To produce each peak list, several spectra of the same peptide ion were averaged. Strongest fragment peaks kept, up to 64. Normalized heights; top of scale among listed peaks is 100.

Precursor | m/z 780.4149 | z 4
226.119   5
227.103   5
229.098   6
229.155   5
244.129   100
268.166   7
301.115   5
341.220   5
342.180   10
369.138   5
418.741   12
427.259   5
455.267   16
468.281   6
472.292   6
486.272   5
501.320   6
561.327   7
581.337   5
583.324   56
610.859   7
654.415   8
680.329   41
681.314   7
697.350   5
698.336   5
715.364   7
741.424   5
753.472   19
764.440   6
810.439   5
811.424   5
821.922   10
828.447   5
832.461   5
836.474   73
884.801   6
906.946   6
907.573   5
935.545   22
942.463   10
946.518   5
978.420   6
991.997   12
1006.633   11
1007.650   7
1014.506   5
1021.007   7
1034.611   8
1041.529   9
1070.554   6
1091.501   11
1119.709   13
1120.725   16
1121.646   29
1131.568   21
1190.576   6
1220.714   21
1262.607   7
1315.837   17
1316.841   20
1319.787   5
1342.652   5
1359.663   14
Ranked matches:
1. VALDTNTLADNVDIENTVVSVVPTHGAVVR (good, 90%)
Mods: none | Calculated monoisotopic mass: 3117.6306 Da | Explained intensity: 31% | Bonds covered: 13 of 29
Fragment matches: [(301.115, "int. ADN"), (418.741, "y8²⁺"), (501.320, "y5"), (561.327, "y11²⁺"), (610.859, "y12²⁺"), (697.350, "b7-H2O"), (698.336, "b7-NH3"), (715.364, "b7"), (810.439, "b8-H2O"), (811.424, "b8-NH3"), (828.447, "b8"), (832.461, "y16²⁺"), (836.474, "y8"), (935.545, "y9"), (946.518, "y18²⁺"), (1014.506, "b10"), (1034.611, "y10"), (1121.646, "y11"), (1220.714, "y12"), (1319.787, "y13"), (1342.652, "b13")]

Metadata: Material from Escherichia coli was analysed. Fragmented by HCD.